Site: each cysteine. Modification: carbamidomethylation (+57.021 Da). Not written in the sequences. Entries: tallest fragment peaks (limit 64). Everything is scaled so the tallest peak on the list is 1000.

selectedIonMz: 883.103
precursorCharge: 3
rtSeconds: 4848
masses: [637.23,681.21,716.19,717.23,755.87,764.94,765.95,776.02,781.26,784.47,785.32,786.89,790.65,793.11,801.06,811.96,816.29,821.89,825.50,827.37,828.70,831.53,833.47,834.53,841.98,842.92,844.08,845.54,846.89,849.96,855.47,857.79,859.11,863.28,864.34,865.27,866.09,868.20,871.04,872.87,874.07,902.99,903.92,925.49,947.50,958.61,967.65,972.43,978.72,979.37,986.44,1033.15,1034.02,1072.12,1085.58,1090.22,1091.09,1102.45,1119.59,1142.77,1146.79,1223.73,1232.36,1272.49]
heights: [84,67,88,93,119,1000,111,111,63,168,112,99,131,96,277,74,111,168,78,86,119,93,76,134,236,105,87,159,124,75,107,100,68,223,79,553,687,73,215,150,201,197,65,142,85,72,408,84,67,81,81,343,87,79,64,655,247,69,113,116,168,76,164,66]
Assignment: IAGNLNMEYLPMGGSIHMIEESLK
Certainty: 0.90
PTMs: none
Calculated mass: 2646.2856 Da
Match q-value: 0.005
Precursor neutral mass: 2646.287 Da
Marked peaks: 764.94 y14++ or y20+++ | 1090.22 y19++ | 967.65 y17++ | 1033.15 y18++ | 902.99 y16++ | 1146.79 y20++ | 821.89 y15++ or y22+++ | 1232.36 y22++ | 1119.59 b10+ | 831.53 b16++ or y7-H2O+ | 986.44 y8+ | 825.50 b8-H2O+ | 958.61 y17-H2O++ | 1102.45 b10-NH3+

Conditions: Digestion: trypsin. Fragmented using CID. The fragment scans are low resolution (about ±0.5 m/z).